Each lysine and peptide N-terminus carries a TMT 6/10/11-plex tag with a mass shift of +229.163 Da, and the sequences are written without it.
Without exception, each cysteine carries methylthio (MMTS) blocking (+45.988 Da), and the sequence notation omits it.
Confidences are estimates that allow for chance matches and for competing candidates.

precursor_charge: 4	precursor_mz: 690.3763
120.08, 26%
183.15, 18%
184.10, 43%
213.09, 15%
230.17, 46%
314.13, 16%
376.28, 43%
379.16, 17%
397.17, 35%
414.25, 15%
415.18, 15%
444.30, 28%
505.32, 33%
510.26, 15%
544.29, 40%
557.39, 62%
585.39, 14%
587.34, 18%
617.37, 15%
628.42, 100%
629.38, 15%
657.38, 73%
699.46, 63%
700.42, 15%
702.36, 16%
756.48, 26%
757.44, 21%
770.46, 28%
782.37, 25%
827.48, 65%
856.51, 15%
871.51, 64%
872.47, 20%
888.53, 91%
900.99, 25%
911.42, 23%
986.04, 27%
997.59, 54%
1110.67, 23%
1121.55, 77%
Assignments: 376.28 y_1 +K, 505.32 y_2 +E, 782.37 y_4 +CQ, 911.42 y_5 +E, 1121.55 y_7 +PI, 544.29 b_3 +AEN, 657.38 b_4 +I, 770.46 b_5 +I, 827.48 b_6 +G, 997.59 b_8 +LG, 1110.67 b_9 +L, 629.38 a_4, 314.13 internal PDT, 415.18 internal PDTT, 230.17 intact tag
Hits: {"AENIIGLGLPDTTIPIECQEK": "99%"}
PTMs: only the fixed ones | Molecular formula: C115[13C]8H206N26[15N]2O38S2 | Theoretical neutral mass: 2757.4698 Da | Precursor mass error: +2.3 ppm | Explained intensity: 42% | Backbone bonds with an ion: 11 of 20 | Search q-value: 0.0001 | From protein: Titin (Ttn, A2ASS6) | Residues: 19273-19293 | Precursor neutral mass: 2757.476 Da | Residues whose order the peaks leave open: A1-N3, L7-G8, P10-I14, P15-I16, C18-Q19

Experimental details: Sample species: Mus musculus. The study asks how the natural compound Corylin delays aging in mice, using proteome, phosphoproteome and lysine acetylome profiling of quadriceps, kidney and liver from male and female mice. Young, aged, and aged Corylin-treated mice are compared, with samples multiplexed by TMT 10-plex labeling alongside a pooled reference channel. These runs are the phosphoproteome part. The sample: strain: C57BL/6J; material: quadriceps muscle; extract: TiO2 phosphopeptide enrichment (acetyl-lysine flow-through); sex: male; mixed groups: young, aged, aged + Corylin, pooled reference. Digestion enzyme: trypsin. The instrument used was Orbitrap Fusion Lumos.